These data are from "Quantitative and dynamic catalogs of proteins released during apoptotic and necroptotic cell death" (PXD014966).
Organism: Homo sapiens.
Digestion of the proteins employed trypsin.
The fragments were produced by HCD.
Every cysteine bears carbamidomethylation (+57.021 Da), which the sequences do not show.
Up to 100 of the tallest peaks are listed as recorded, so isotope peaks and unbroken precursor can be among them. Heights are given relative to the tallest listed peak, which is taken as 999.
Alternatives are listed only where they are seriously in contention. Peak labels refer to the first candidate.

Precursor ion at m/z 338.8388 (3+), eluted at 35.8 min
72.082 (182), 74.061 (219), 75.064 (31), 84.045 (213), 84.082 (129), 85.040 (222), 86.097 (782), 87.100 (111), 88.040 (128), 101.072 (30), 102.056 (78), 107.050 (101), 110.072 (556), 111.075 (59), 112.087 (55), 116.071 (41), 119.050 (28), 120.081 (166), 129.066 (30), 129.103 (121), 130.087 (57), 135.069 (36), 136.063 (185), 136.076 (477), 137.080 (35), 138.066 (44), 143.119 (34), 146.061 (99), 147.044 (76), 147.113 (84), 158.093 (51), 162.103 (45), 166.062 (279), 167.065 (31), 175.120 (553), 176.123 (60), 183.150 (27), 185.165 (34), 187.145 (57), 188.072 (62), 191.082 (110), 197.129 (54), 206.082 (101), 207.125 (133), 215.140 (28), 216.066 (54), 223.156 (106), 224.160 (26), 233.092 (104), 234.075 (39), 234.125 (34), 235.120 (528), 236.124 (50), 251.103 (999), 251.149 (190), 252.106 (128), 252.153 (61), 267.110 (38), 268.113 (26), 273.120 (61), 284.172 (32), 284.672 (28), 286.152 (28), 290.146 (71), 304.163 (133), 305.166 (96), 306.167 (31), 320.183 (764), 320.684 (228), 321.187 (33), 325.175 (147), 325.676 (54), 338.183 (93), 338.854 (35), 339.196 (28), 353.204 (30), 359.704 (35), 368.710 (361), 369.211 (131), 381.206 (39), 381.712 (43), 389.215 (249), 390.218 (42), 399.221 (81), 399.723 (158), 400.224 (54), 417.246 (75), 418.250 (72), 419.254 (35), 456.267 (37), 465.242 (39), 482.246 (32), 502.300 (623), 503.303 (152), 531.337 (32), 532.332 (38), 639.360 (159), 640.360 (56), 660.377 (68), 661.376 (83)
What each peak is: y1 = 175.120; y2 = 290.146; y3 = 389.215; y4 = 502.300; y5 = 639.360; y5^2+ = 320.183; y6^2+ = 368.710; y1-NH3 = 158.093; y2-NH3 = 273.120; y6-H2O^2+ = 359.704; a1 = 88.040; a2 = 251.103; int(PH-CO) = 207.125; int(HL-CO) = 223.156; int(PH) = 235.120; int(HL) = 251.149; V immonium = 72.082; L/I immonium = 86.097; H immonium = 110.072; R-NH3 immonium = 112.087; Y immonium = 136.076; L/I immonium 13C = 87.100; H immonium 13C = 111.075; Y immonium 13C = 137.080; y1 13C = 176.123; int(HL-CO) 13C = 224.160; int(PH) 13C = 236.124; a2 13C = 252.106; int(HL) 13C = 252.153; y5^2+ 13C = 320.684; y5^2+ 13C2 = 321.187; y6^2+ 13C = 369.211; y3 13C = 390.218; y4 13C = 503.303; y5 13C = 640.360
Putative peptide: DYPHLVDR
How sure: 99%
Precursor mass error: +1.5 ppm
Explained intensity: 63%
Bond coverage: 6 of 7
Source protein: Dedicator of cytokinesis protein 2 (DOCK2, Q92608)
Organism: Homo sapiens
Residues the ladder does not order: D1-Y2